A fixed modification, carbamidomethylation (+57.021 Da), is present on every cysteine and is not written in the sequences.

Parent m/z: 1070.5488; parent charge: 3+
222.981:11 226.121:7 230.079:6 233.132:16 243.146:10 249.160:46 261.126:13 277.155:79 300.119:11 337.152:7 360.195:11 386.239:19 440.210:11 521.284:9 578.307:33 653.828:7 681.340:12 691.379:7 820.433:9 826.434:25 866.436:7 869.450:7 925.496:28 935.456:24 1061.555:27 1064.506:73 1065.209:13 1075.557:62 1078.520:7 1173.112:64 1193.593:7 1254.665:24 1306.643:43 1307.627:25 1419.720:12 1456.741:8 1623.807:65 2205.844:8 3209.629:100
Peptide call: IYMSQNKPVPDSIIGFLNKEDEIGFQAR, high, 90%
Matched intensity: 69%
Protein match: Putative CRISPR-associated protein Cas8a1 (cas8a1, A0A060HUV4)
Position in protein: 531-558
Measured neutral mass: 3208.625 Da
Residues the ladder does not order: I1-Y2, M3-K7, P8-V9, P10-S12, G15-F16, N18-K19, F25-R28
What each peak is:
- internal-NK, 243.146
- a2, 249.160
- b2, 277.155
- internal-PDS, 300.119
- y4, 521.284
- y5, 578.307
- y11 2+, 653.828
- y6, 691.379
- y7, 820.433
- y16 2+, 925.496
- y8, 935.456
- b9, 1061.555
- y9, 1064.506
- y21 2+, 1173.112
- y11, 1306.643
- y12, 1419.720
- b13-NH3, 1456.741
- y14, 1623.807
- precursor, 3209.629

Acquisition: The sample derives from Nitrososphaera viennensis EN76. Sample conditions: strain: EN76; material: cells; treatment: copper limitation (TETA chelator); time: 13 days; extract: TRIzol protein extract. Peptides were generated by digestion with trypsin. Run on Q Exactive Plus. These are deconvoluted peaks, so an ion of higher charge, the precursor included, can appear at its 1+ m/z.